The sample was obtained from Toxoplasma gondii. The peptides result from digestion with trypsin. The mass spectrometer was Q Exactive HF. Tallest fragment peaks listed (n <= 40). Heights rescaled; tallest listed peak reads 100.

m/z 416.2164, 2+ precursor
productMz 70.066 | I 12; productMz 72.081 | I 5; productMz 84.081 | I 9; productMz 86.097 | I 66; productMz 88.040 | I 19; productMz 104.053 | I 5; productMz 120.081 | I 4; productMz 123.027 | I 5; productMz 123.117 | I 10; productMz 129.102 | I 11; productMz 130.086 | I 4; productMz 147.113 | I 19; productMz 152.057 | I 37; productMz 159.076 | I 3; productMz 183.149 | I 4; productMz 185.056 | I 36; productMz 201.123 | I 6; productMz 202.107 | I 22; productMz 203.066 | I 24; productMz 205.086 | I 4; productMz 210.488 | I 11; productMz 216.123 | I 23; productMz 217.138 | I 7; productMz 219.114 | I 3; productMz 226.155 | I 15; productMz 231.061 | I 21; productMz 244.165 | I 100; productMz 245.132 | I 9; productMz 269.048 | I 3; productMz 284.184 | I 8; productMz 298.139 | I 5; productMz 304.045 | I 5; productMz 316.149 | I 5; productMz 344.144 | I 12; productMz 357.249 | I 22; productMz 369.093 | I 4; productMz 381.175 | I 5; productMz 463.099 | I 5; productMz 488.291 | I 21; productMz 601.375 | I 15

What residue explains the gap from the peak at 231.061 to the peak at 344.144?
The residue matching the gap of 113.083 is leucine or isoleucine (L/I), residue mass 113.084.

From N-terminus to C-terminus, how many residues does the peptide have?
The peptide is 7 residues long.

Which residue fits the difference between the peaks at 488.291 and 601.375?
The difference is 113.084, which corresponds to leucine or isoleucine (L/I), residue mass 113.084.

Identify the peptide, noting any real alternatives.
DDLMLPK (99%)

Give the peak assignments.
P immonium = 70.066; K-17 immonium = 84.081; L/I immonium = 86.097; a1 = 88.040; M immonium = 104.053; y1-18 = 129.102; y1-17 = 130.086; y1 = 147.113; a2 = 203.066; internal LM-28 = 217.138; y2-18 = 226.155; b2 = 231.061; y2 = 244.165; internal LM = 245.132; a3 = 316.149; b3 = 344.144; y3 = 357.249; y4 = 488.291; y5 = 601.375

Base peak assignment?
Ion y2 is the peak at m/z 244.165: the last 2 residues (PK), charge 1+.

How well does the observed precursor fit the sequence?
The computed m/z is 416.2177; the error is therefore -3.1 ppm.

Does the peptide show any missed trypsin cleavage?
Missed sites: 0.

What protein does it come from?
Eukaryotic translation initiation factor 5A (TGME49_251810, A0A125YIS4), residues 113 to 119.